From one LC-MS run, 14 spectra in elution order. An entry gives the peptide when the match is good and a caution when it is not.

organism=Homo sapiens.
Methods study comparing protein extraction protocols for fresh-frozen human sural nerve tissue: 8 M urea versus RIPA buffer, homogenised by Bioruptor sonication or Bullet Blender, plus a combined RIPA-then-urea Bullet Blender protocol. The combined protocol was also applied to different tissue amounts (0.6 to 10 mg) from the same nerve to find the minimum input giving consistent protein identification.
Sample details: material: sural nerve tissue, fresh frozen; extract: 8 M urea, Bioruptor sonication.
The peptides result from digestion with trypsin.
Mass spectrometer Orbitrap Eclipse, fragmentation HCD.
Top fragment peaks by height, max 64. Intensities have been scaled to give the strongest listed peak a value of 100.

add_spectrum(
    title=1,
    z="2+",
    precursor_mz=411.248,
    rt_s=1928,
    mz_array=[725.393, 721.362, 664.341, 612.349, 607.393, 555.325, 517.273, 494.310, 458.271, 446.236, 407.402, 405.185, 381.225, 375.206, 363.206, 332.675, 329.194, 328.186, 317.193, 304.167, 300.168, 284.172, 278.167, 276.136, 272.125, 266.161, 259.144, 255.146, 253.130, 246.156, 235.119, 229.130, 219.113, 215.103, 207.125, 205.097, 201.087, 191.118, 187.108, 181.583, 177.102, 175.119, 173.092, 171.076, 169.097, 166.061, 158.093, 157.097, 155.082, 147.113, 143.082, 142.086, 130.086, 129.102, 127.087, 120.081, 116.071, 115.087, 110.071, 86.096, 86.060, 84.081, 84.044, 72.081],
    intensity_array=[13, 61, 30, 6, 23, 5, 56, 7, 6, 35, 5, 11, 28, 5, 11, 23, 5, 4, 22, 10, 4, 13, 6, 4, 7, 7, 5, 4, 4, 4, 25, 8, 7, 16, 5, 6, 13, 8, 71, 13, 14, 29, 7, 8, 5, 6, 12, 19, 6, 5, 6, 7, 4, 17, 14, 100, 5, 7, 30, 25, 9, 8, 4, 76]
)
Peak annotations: 147.113 y1 +K | 284.172 y2 +H | 381.225 y3 +P | 494.310 y4 +L | 607.393 y5 +L | 215.103 b2 +DV | 328.186 b3 +L | 129.102 y1-H2O | 130.086 y1-NH3 | 266.161 y2-H2O | 329.194 b6-H2O^2 | 187.108 a2 | 72.081 imm V | 84.081 imm K-NH3 | 86.096 imm L/I | 110.071 imm H
Assignment: DVLLPHK, 75% or something else, 25%

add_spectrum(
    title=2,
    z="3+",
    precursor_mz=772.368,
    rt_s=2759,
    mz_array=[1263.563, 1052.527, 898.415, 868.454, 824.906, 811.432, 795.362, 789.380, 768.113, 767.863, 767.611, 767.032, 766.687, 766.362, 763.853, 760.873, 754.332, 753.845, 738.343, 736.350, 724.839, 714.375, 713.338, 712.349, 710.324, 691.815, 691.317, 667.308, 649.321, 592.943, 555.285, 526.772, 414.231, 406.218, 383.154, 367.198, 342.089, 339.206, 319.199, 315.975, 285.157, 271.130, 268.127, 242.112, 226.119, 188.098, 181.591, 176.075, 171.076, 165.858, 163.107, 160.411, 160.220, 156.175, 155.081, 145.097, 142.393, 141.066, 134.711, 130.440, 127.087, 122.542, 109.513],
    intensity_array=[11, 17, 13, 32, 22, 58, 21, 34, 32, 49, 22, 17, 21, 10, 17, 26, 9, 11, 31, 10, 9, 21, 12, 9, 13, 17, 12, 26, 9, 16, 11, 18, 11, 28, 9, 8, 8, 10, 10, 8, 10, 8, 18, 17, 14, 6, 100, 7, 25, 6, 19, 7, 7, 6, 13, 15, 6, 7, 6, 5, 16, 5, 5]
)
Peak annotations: none made
Assignment: none found

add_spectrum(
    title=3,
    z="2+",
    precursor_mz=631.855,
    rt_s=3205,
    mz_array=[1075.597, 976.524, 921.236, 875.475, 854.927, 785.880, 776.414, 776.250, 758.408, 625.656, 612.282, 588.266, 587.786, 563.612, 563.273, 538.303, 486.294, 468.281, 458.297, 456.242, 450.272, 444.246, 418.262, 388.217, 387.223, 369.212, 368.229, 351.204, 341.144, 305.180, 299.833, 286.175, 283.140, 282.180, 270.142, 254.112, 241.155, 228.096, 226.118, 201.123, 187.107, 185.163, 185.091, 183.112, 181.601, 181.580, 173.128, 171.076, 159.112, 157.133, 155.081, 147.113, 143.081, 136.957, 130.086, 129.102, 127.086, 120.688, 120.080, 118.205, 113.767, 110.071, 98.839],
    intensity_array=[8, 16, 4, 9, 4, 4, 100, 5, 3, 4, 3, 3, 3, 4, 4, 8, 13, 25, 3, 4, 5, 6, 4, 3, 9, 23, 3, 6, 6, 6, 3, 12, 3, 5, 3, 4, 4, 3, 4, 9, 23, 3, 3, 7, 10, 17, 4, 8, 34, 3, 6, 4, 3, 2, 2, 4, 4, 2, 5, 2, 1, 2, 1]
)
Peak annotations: 147.113 y1 +K | 976.524 y9 | 1075.597 y10 +V | 538.303 y10^2 | 187.107 b2 +SV | 286.175 b3 +V | 444.246 b5 +AS | 129.102 y1-H2O | 130.086 y1-NH3 | 159.112 a2
Assignment: SVVASITESLQK via the M+1 peak, 50% or something else, 50%

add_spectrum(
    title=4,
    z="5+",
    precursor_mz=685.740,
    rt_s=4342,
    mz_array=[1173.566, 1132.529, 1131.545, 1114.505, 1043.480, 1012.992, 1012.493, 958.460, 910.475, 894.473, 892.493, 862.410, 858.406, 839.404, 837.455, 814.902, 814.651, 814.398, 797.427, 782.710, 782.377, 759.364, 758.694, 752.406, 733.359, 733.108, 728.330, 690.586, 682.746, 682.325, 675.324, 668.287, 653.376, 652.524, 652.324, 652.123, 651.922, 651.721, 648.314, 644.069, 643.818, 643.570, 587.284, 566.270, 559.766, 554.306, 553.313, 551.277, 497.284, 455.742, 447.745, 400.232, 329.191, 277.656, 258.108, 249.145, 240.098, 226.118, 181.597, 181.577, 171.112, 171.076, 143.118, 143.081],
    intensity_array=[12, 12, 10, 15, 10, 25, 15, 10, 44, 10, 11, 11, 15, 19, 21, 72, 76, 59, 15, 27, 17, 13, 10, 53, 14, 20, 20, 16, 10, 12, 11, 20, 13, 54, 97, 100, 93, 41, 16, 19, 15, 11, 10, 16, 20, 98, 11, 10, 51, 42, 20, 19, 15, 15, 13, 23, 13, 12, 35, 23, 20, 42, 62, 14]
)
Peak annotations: none made
Assignment: unidentified

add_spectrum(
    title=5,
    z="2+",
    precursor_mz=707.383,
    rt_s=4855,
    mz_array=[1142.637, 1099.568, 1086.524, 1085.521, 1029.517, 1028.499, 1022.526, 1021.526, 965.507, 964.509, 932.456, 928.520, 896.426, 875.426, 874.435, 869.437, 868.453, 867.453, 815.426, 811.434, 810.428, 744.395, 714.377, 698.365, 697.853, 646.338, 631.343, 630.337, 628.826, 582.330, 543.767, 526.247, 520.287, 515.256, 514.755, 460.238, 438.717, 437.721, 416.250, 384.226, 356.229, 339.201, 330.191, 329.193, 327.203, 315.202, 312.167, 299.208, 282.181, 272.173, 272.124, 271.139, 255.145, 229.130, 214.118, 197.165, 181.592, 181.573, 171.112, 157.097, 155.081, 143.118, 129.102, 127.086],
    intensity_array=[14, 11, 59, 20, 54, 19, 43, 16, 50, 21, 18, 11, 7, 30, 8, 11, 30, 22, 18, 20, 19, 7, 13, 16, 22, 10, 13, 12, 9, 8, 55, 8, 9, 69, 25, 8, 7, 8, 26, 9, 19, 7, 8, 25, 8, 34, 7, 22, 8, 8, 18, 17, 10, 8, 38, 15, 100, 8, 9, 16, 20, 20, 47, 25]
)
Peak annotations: 315.202 y3 +PAK | 416.250 y4 +T | 630.337 y6 +N(deam)V | 744.395 y7 +N | 815.426 y8 +A | 928.520 y9 +L | 1142.637 y11 +LT | 272.124 b3 +DGV | 1099.568 b11 | 129.102 y1-H2O | 698.365 parent-H2O^2
Assignment: DGVLTLANN(deam)VTPAK, 65% or DGVLTLAN(deam)NVTPAK, 15% or something else, 20%
Positional isomers that this scan does not fully resolve.

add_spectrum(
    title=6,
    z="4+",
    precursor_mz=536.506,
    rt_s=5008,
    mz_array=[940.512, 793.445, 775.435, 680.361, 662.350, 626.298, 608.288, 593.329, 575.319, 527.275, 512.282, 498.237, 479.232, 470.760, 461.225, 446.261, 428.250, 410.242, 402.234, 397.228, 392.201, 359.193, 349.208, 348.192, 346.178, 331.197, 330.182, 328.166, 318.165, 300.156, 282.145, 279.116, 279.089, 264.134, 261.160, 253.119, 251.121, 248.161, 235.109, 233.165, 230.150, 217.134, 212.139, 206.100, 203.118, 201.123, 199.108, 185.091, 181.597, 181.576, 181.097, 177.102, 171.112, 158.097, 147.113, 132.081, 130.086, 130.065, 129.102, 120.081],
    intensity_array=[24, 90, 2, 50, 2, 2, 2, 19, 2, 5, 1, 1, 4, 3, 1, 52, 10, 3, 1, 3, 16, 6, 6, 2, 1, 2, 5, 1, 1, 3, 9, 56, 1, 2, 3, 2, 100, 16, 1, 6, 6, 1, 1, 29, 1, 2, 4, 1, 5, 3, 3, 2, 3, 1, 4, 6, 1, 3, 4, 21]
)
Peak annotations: 147.113 y1 +K | 680.361 y5 | 793.445 y6 +L | 397.228 y6^2 | 940.512 y7 +F | 470.760 y7^2 | 129.102 y1-H2O | 130.086 y1-NH3 | 120.081 imm F
Assignment: C(cam)AVLYC(cam)FQC(cam)FLYKNQK via the M+1 peak, 65% or something else, 35%

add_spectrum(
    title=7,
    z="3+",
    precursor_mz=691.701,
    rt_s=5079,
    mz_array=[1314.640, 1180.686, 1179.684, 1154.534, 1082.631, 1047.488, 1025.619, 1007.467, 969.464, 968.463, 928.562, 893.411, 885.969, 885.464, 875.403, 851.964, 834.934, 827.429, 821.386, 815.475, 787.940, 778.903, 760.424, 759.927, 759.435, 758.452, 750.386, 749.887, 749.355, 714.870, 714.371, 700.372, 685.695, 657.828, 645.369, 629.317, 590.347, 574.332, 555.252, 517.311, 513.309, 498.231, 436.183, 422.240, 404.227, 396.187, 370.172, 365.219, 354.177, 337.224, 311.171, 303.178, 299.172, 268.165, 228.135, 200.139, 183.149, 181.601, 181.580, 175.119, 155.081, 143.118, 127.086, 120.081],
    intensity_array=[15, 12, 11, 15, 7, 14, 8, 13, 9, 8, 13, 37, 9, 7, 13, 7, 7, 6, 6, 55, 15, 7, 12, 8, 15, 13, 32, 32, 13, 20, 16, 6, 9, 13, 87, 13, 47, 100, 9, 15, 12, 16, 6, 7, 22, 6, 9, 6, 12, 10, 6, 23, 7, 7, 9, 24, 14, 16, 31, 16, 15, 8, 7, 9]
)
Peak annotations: 175.119 y1 +R | 303.178 y3 +GA | 404.227 y4 +T | 517.311 y5 +I | 574.332 y6 +G | 759.927 y15^2 | 749.887 b14^2 | 834.934 b16^2 +GI | 885.464 b17^2 +T | 685.695 parent-NH3^3 | 750.386 b14^2 isotope | 760.424 y15^2 isotope | 885.969 b17^2 isotope
Assignment: DPRNATSVC(cam)IATVIGITGAR via the M+1 peak, 45% or DPRN(deam)ATSVC(cam)IATVIGITGAR, 10% or something else, 45%
Either deamidation, or the instrument picked a heavier isotope.

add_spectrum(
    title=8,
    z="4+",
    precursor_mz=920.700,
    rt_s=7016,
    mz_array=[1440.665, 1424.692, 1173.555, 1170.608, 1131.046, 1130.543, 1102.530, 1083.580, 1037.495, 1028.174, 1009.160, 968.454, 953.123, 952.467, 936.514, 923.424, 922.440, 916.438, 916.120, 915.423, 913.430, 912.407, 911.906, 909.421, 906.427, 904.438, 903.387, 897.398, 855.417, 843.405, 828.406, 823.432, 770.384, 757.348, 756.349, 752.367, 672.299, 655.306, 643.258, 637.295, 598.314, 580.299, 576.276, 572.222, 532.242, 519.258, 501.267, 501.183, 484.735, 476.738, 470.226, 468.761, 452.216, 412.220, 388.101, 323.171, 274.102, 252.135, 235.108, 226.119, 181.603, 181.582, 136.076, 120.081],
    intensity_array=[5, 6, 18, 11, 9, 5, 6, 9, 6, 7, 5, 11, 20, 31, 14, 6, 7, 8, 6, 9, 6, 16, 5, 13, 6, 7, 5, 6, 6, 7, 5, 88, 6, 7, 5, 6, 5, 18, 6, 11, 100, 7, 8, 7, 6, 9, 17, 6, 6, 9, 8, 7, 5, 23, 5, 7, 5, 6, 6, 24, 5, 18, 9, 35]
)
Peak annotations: 501.267 y4 | 598.314 y5 +P | 823.432 y7 +PQ | 412.220 y7^2 | 936.514 y8 +L | 468.761 y8^2 | 1083.580 y9 +F | 1170.608 y10 +S | 274.102 b3 +TGD | 655.306 b8 | 752.367 b9 +P | 906.427 b11 +PG | 1173.555 b14 +PP(ox)G | 1424.692 b17 +PPG | 580.299 y5-H2O | 637.295 b8-H2O | 916.438 parent-NH3^4 | 226.119 internal-PQ | 235.108 internal-FS | 252.135 internal-GPP | 323.171 internal-PQP | 452.216 internal-PPQE | 519.258 internal-PPGPP(ox)G | 120.081 imm F
Assignment: TGDAGPVGPPGPP(ox)GPPGPP(ox)GPPSAGFDFSFLPQPPQEK, 10% or TGDAGPVGPPGPP(ox)GPP(ox)GPPGPPSAGFDFSFLPQPPQEK, 10% or TGDAGPVGPP(ox)GPPGPPGPP(ox)GPPSAGFDFSFLPQPPQEK, 5% or TGDAGPVGPP(ox)GPPGPP(ox)GPPGPPSAGFDFSFLPQPPQEK, 5% or something else, 70%
Positional isomers that this scan does not fully resolve.

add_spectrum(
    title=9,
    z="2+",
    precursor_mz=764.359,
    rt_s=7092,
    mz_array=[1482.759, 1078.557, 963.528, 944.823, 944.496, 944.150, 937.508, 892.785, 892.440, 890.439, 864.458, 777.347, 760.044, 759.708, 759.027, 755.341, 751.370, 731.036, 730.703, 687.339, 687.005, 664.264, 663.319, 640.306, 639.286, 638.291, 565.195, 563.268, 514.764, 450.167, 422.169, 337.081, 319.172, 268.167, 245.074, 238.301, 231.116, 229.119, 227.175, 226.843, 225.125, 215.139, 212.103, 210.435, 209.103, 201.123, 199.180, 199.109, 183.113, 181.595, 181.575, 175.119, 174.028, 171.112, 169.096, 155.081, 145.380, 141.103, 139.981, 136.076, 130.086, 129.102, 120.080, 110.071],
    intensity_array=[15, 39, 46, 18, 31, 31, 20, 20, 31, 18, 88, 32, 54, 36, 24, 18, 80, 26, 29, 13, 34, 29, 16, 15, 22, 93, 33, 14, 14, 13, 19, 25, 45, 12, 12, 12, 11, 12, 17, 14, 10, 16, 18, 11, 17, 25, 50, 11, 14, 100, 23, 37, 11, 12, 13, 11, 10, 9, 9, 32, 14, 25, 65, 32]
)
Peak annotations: 175.119 y1 +R | 319.172 y3 +GS | 638.291 y6 +GFD | 751.370 y7 +L | 864.458 y8 +I | 963.528 y9 +V | 1078.557 y10 +D | 337.081 b3 +AC(triox)N | 450.167 b4 +L | 565.195 b5 +D | 664.264 b6 +V | 777.347 b7 +I | 890.439 b8 +L | 422.169 a4 | 120.080 imm F
Assignment: AC(triox)NLDVILGFDGSR, 85% or something else, 15%

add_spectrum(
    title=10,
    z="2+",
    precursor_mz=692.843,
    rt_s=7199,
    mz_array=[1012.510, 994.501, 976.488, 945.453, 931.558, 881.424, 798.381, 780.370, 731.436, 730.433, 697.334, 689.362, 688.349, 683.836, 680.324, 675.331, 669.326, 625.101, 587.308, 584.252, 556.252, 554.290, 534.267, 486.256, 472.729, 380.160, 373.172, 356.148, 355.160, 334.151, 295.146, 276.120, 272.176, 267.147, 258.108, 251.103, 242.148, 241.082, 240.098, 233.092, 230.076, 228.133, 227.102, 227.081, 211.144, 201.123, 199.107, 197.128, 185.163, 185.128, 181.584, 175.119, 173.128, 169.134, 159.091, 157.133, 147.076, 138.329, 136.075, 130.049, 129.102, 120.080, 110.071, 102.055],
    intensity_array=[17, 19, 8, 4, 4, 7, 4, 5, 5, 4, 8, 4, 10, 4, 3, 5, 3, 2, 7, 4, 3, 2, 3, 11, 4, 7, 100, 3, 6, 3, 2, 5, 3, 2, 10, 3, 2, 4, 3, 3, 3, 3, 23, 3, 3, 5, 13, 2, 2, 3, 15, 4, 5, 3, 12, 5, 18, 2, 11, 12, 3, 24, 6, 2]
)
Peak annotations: 147.076 y1 +Q | 276.120 y2 +E | 373.172 y3 +P | 486.256 y4 +I | 587.308 y5 +T | 688.349 y6 +T | 251.103 b2 +YS | 584.252 b4 +FW | 697.334 b5 +L | 798.381 b6 +T | 1012.510 b8 +TI | 130.049 y1-NH3 | 258.108 y2-H2O | 355.160 y3-H2O | 356.148 y3-NH3 | 233.092 b2-H2O | 380.160 b3-H2O | 780.370 b6-H2O | 881.424 b7-H2O | 994.501 b8-H2O | 556.252 a4 | 683.836 parent-H2O^2 | 199.107 internal-PE-CO | 211.144 internal-IP | 227.102 internal-PE | 534.267 internal-SFWL | 102.055 imm E | 120.080 imm F | 136.075 imm Y | 159.091 imm W
Assignment: YSFWLTTIPEQ, 99%

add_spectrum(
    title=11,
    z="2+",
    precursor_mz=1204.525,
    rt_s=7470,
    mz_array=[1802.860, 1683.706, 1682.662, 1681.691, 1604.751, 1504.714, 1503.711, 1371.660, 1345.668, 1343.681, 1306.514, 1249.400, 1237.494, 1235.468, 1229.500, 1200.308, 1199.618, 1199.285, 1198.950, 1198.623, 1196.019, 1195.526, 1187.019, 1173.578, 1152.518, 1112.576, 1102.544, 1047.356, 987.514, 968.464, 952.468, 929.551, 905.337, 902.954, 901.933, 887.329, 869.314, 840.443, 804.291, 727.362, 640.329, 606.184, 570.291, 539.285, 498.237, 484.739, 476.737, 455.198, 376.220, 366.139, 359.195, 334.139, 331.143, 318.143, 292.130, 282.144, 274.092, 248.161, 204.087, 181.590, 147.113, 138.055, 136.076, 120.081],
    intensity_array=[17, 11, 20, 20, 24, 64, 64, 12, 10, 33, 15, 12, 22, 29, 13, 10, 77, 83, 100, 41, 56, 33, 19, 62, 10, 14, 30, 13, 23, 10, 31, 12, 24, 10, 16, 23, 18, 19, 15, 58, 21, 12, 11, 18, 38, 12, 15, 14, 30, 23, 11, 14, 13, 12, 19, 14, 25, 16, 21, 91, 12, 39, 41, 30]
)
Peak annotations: 147.113 y1 +K | 248.161 y2 +T | 376.220 y3 +Q | 539.285 y4 +Y | 640.329 y5 +T | 727.362 y6 +S | 840.443 y7 +L | 987.514 y8 +F | 1102.544 y9 +D | 1173.578 y10 +A | 1343.681 y12 +GI | 1503.711 y13 +C(cam) | 1604.751 y14 +T | 1802.860 y16 +PT | 901.933 y16^2 | 292.130 b3 +FGS | 455.198 b4 +Y | 606.184 b5 +C(triox) | 804.291 b7 +PT | 905.337 b8 +T | 1235.468 b11 +C(cam)GI | 1306.514 b12 +A | 1681.691 b15 +DFL | 359.195 y3-NH3 | 887.329 b8-H2O | 1047.356 b9-H2O | 1195.526 parent-H2O^2 | 1196.019 parent-NH3^2 | 331.143 internal-C(cam)GI | 334.139 internal-ADF | 120.081 imm F | 136.076 imm Y | 1504.714 y13 isotope
Assignment: FGSYC(triox)PTTC(cam)GIADFLSTYQTK, 90%

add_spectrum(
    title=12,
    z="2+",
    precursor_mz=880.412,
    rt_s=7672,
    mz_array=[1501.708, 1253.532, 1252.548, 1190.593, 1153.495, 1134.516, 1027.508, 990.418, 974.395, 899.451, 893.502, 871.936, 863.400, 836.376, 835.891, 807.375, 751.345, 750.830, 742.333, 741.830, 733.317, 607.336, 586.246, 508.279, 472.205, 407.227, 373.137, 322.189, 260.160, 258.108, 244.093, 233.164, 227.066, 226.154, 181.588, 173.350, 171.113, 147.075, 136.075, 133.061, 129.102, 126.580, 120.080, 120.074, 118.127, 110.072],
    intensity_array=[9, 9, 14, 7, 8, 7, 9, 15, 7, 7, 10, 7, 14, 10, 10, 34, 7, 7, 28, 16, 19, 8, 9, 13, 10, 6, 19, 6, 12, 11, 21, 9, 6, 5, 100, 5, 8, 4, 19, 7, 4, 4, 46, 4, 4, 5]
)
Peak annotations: 147.075 y2 +GA | 260.160 y3 +L | 407.227 y4 +F | 508.279 y5 +T | 607.336 y6 +V | 899.451 y8 +EY | 1027.508 y9 +Q | 244.093 b2 +DQ | 373.137 b3 +E | 472.205 b4 +V | 586.246 b5 +N | 733.317 b6 +F | 990.418 b8 +QE | 1153.495 b9 +Y | 1252.548 b10 +V | 227.066 b2-NH3 | 171.113 internal-LG | 258.108 internal-QE | 120.080 imm F | 136.075 imm Y
Assignment: DQEVNFQEYVTFLGA, 99%

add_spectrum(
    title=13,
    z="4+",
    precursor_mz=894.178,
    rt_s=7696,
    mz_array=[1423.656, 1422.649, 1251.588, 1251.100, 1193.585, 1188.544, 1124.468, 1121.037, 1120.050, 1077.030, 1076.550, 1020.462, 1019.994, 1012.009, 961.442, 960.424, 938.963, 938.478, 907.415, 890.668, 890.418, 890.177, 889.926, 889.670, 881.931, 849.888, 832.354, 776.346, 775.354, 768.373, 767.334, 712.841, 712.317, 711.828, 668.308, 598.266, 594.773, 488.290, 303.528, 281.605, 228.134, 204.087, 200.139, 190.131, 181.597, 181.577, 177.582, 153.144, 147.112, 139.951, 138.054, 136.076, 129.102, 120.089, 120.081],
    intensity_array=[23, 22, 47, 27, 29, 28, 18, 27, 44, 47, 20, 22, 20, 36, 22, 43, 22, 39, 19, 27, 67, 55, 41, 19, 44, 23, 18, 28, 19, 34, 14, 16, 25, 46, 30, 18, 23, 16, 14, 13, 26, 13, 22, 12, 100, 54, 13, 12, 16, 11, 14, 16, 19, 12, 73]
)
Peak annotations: 147.112 y1 +K | 1124.468 y9 | 598.266 y10^2 +A | 768.373 y14^2 | 881.931 y16^2 +NL | 938.478 y17^2 +L | 1012.009 y18^2 +F | 1076.550 y19^2 +E | 1120.050 y20^2 +S | 1193.585 y21^2 +F | 1251.100 y22^2 +D | 775.354 b7 | 832.354 b8 +G | 960.424 b9 +Q | 1188.544 b11 +LD | 594.773 b11^2 | 668.308 b12^2 +F | 1422.649 b13 +S | 711.828 b13^2 | 776.346 b14^2 +E | 849.888 b15^2 +F | 1019.994 b18^2 +LNL | 129.102 y1-H2O | 767.334 b14-H2O^2 | 889.670 parent-H2O^4 | 889.926 parent-NH3^4 | 200.139 internal-LN-CO | 228.134 internal-LN | 488.290 internal-FLNL | 120.081 imm F | 890.177 parent-NH3^4 isotope | 1423.656 b13 isotope
Assignment: KLDTN(deam)SDGQLDFSEFLNLIGGLAM(ox)AC(cam)HDSFLK, 75% or something else, 25%

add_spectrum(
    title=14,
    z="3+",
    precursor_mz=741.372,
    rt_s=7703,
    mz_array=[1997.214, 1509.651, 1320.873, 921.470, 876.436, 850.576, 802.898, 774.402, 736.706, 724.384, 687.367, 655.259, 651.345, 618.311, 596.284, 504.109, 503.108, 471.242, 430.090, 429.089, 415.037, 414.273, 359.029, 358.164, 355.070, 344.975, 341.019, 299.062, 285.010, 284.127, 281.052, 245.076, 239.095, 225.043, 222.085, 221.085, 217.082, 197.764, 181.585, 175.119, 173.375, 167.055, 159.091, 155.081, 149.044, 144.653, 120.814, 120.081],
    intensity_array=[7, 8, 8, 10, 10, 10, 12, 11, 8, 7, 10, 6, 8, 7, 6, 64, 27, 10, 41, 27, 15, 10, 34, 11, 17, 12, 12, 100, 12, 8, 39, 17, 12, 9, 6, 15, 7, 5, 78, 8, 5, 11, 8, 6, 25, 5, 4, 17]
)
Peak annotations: 414.273 y4 | 687.367 y7 +GSE | 774.402 y8 +S | 921.470 y9 +F | 802.898 y15^2 | 876.436 y16^2 +F | 245.076 b2 +DE | 358.164 b3 +L | 471.242 b4 +L | 618.311 b5 +F | 217.082 a2 | 120.081 imm F | 159.091 imm W
Assignment: DELLFPSWEALFSGSEGPLK, 90%